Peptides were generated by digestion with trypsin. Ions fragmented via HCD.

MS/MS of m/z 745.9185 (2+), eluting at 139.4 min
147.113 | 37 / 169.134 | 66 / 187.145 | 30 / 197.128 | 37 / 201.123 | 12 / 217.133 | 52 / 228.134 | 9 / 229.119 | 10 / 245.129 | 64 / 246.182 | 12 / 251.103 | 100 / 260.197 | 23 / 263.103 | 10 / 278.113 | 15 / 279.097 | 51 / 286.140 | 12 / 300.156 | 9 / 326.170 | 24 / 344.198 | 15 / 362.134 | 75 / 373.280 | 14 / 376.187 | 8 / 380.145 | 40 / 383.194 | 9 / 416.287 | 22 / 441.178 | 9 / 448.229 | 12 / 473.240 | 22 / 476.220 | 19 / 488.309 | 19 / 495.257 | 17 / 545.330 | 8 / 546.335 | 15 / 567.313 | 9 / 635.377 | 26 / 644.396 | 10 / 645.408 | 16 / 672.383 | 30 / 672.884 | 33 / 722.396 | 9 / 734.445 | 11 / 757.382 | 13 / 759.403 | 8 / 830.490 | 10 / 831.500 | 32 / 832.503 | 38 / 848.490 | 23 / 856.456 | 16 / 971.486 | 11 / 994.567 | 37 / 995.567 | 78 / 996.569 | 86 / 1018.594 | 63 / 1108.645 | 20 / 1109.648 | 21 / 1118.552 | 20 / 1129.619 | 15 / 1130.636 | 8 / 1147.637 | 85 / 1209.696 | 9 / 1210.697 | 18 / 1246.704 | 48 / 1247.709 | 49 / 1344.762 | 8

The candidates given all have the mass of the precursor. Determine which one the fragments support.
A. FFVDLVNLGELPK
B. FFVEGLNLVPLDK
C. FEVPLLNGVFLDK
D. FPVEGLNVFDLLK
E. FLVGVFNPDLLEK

Answer: D
Matches (b and y ions) = 2 for A, 2 for B, 5 for C, 17 for D and 2 for E.

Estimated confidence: confident, 99%
Annotated peaks: y1 = 147.113 | a2 = 217.133 | b2 = 245.129 | y2 = 260.197 | internal-VEG = 286.140 | internal-EGL = 300.156 | internal-PVE = 326.170 | b3 = 344.198 | y3 = 373.280 | internal-FDL = 376.187 | internal-PVEG = 383.194 | b4 = 473.240 | y4 = 488.309 | y5 = 635.377 | y12 2+ = 672.383 | y12 2+ isotope = 672.884 | y6 = 734.445 | b7 = 757.382 | y7 = 848.490 | b8 = 856.456 | y9 = 1018.594 | b10 = 1118.552 | y10-H2O = 1129.619 | y10 = 1147.637 | y11 = 1246.704 | y11 isotope = 1247.709